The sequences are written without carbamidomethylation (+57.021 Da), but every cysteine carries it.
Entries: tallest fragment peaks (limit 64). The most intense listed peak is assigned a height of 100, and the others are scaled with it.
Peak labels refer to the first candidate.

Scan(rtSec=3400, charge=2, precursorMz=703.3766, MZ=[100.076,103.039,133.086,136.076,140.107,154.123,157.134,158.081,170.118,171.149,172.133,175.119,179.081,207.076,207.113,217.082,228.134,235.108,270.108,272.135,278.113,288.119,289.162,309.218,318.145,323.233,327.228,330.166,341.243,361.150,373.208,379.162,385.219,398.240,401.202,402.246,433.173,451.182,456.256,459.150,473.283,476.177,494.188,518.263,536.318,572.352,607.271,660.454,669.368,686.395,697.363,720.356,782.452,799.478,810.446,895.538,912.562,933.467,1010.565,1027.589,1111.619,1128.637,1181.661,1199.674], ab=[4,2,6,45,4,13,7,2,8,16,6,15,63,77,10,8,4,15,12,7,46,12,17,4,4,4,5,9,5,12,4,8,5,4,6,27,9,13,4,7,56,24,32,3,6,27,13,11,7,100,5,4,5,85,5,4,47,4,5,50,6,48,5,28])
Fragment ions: 175.119 -> y_1; 289.162 -> y_2; 402.246 -> y_3; 473.283 -> y_4; 572.352 -> y_5; 686.395 -> y_6; 799.478 -> y_7; 912.562 -> y_8; 1027.589 -> y_9; 1128.637 -> y_10; 1199.674 -> y_11; 207.076 -> b_1; 278.113 -> b_2; 379.162 -> b_3; 494.188 -> b_4; 607.271 -> b_5; 720.356 -> b_6; 933.467 -> b_8; 272.135 -> y_2-NH3; 385.219 -> y_3-NH3; 456.256 -> y_4-NH3; 669.368 -> y_6-NH3; 782.452 -> y_7-NH3; 895.538 -> y_8-NH3; 1010.565 -> y_9-NH3; 1111.619 -> y_10-NH3; 1181.661 -> y_11-H2O; 361.150 -> b_3-H2O; 476.177 -> b_4-H2O; 179.081 -> a_1; 217.082 -> int. TD; 228.134 -> int. LN; 270.108 -> int. ATD-H2O; 288.119 -> int. ATD; 330.166 -> int. TDL; 398.240 -> int. LNVA; 401.202 -> int. ATDL; 136.076 -> imm(Y)
Putative IDs:
1) [Carbamyl]-YATDLLNVALNR - probable, 90%
Modifications: carbamylation on the N-terminus; Calculated mass: 1404.7361 Da; Precursor error: +1.8 ppm; Bonds covered: 11 of 11; Organism: Mus musculus; Measured neutral mass: 1404.739 Da

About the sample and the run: The biological source of the sample is Mus musculus. Digestion: trypsin. Which fragmentation method? HCD.